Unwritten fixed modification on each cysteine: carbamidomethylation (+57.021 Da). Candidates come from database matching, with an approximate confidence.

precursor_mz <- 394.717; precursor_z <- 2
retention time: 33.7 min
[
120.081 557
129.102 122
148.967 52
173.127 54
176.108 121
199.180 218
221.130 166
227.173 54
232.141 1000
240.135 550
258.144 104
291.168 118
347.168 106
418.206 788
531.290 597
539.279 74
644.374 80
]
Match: GSLLADGR
Confidence: confident, 99%
Competing matches: -
Mods: none | Calculated monoisotopic mass: 787.4188 Da | Explained intensity: 69% | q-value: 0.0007 | Protein match: Ceruloplasmin (Cp, Q61147) | Organism: Mus musculus | Residues the ladder does not order: G1-S2, G7-R8
Fragment matches:
y2 232.141
b3-H2O 240.135
b3 258.144
y3 347.168
y4 418.206
y5 531.290
b6-H2O 539.279
y6 644.374

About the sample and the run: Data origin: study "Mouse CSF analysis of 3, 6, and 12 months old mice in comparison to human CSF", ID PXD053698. The study's record names Homo sapiens and Mus musculus. The study develops an improved cisterna magna sampling method that yields larger volumes of blood-free cerebrospinal fluid from individual mice. Mouse CSF from wild-type mice at 3, 6 and 12 months, including repeated sampling of the same mice, was profiled by label-free proteomics and compared with human CSF from subjects without neurological disease. Sample conditions: material: cerebrospinal fluid. The proteins had been digested by trypsin. Mass spectrometer Q Exactive, fragmentation HCD.